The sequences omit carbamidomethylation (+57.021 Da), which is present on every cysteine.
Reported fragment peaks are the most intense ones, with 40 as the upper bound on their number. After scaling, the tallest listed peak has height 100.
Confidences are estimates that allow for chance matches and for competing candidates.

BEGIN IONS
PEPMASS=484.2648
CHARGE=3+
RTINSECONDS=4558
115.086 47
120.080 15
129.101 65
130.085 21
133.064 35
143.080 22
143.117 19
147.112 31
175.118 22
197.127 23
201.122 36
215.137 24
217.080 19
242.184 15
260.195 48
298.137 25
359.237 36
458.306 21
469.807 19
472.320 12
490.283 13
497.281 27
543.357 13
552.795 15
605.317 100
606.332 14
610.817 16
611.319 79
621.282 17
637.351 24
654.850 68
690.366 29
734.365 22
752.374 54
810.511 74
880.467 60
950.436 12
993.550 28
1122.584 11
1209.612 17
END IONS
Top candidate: AAVSEIKDFTEIK
Estimated confidence: very strong, 99%
Modifications: none; Calculated mass: 1449.7715 Da; Intensity explained: 59%; Cleavages seen: 11 of 12; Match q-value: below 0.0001; Source protein: Multifunctional 2-oxoglutarate metabolism enzyme (kgd, P9WIS5); Position in protein: 1081-1093; Order not fixed by the main ion series: T10-E11
Marked peaks: {"y1": 147.112, "y2": 260.195, "y4": 490.283, "y5": 637.351, "y6": 752.374, "y7": 880.467, "y8": 993.550, "y8 2+": 497.281, "y9": 1122.584, "y10 2+": 605.317, "y11 2+": 654.850, "y12 2+": 690.366, "b2": 143.080, "y1-H2O": 129.101, "y1-NH3": 130.085, "y2-H2O": 242.184, "y6-H2O": 734.365, "y9-H2O 2+": 552.795, "a2": 115.086, "internal SE": 217.080, "immonium F": 120.080}

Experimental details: Source species: Mycobacterium tuberculosis H37Rv. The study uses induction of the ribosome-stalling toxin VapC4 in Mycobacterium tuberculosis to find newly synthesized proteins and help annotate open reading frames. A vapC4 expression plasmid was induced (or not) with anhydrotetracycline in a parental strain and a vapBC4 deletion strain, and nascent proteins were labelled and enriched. Digestion enzyme: trypsin. The mass spectrometer was Orbitrap Eclipse.